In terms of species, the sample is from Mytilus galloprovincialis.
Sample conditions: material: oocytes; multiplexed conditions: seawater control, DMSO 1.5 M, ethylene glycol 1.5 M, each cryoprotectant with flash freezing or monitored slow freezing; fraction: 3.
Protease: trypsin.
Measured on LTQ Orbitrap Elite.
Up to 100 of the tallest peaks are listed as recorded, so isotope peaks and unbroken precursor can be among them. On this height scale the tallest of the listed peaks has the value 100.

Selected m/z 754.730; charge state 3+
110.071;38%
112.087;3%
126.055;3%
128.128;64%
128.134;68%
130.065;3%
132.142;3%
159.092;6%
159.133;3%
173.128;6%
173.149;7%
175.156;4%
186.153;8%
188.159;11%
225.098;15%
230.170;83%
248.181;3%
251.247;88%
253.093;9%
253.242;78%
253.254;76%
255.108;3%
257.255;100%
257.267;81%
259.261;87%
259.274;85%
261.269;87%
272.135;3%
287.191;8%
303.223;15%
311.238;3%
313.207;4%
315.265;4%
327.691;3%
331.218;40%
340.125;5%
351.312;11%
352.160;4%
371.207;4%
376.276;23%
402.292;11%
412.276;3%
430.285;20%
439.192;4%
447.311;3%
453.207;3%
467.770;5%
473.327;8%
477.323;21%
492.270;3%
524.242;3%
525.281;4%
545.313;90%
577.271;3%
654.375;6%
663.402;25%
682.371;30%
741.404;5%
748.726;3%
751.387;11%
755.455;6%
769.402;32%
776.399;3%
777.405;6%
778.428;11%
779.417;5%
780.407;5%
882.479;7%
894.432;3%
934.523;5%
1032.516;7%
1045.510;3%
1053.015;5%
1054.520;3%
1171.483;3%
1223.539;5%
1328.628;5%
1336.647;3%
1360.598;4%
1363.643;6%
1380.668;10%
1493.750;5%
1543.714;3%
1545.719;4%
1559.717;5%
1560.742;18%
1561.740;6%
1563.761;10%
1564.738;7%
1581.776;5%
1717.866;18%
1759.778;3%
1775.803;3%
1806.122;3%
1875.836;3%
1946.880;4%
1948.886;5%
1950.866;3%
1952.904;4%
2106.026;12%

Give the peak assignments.
y_1 +K[TMT6plex] = 376.276 | y_2 +T = 477.323 | y_3 +W = 663.402 | y_4 +D = 778.428 | y_5 +R = 934.523 | y_5^2+ = 467.770 | y_6^2+ +D = 525.281 | y_12 = 1717.866 | b_1 +[TMT6plex]-T = 331.218 | b_2 +V = 430.285 | b_3 +D = 545.313 | b_4 +H = 682.371 | b_5 +S = 769.402 | b_6 +I = 882.479 | b_7^2+ +T = 492.270 | b_2-H2O = 412.276 | b_5-H2O = 751.387 | b_12-H2O = 1581.776 | a_1 = 303.223 | a_2 = 402.292 | a_4 = 654.375 | a_5 = 741.404 | precursor-H2O^3+ = 748.726 | int(DHS) = 340.125 | int(VDH) = 352.160 | int(VDHS) = 439.192 | int(DHSI) = 453.207 | imm. H = 110.071 | imm. R-NH3 = 112.087 | imm. W = 159.092 | intact tag = 230.170 | tag reporter = 128.128 | tag reporter = 128.134

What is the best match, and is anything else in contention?
1. [TMT6plex]-TVDHSITTEDRDWTK[TMT6plex] - very high

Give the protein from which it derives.
Filamin (MGAL_10B000650, A0A8B6DL76), residues 1498 to 1512.

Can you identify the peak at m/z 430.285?
The ion at m/z 430.285 is b_2, corresponding to the first 2 residues (TV), charge 1+.

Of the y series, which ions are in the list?
y1, y2, y3, y4, y5, y6 and y12.

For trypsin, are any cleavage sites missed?
1 missed: after R11.